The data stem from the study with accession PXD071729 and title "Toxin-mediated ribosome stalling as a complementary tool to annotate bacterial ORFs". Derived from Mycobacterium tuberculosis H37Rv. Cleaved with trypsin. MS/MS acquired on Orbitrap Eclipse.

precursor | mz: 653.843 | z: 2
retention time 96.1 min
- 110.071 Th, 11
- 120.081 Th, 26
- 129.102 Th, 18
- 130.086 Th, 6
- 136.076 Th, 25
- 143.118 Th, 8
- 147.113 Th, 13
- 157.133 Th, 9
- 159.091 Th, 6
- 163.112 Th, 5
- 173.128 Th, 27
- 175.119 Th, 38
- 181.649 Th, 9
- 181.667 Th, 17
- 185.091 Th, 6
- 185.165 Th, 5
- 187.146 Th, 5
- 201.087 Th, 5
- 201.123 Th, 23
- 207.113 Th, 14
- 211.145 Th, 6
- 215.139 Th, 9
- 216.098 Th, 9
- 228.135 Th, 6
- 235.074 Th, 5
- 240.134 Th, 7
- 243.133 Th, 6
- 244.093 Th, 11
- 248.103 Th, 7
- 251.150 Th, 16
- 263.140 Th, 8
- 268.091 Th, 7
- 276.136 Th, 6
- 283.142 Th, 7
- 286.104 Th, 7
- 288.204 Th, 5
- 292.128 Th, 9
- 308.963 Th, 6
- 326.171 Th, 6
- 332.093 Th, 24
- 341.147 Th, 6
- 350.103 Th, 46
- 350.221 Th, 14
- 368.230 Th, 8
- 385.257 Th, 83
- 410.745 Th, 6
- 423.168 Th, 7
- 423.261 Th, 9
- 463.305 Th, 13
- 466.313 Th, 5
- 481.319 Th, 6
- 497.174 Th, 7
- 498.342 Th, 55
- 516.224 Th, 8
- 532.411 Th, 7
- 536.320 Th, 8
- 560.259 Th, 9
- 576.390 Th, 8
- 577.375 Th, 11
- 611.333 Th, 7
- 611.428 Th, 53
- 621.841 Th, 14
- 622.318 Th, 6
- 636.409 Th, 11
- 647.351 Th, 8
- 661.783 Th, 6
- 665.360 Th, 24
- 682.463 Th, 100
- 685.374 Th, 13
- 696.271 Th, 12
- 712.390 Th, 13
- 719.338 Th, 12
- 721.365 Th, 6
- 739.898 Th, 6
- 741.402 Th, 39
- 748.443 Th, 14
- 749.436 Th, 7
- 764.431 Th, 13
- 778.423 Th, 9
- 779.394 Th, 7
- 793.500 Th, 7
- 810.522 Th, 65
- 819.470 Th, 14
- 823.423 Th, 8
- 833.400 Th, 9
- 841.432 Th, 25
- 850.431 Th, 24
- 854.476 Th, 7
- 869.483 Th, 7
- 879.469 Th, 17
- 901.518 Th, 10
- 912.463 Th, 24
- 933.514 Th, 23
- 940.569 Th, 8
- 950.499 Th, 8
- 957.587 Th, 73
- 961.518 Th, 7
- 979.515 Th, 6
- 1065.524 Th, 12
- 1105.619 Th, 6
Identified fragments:
- y1, 175.119
- y2, 288.204
- y3, 385.257
- y4, 498.342
- y5, 611.428
- y6, 682.463
- y7, 810.522
- y8, 957.587
- b3, 350.103
- b4, 497.174
- b6, 696.271
- y3-NH3, 368.230
- y4-NH3, 481.319
- y7-NH3, 793.500
- y8-NH3, 940.569
- b3-CH4SO, 286.104
- b3-H2O, 332.093
- internal-LP, 211.145
- internal-SM[Oxidation], 235.074
- internal-FQ, 276.136
- internal-M[Oxidation]FQ, 423.168
- immonium F, 120.081
Peptide call: DSM[Oxidation]FQAILPLR
Chance of being right: 99%
Modifications: oxidation on M3
Intensity explained: 43%
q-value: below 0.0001
Source protein: DNA gyrase subunit B (gyrB, P9WG45)
Residues: 472-482
Species: Mycobacterium tuberculosis
Observed mass: 1305.671 Da
Order not shown by the fragments: D1-M3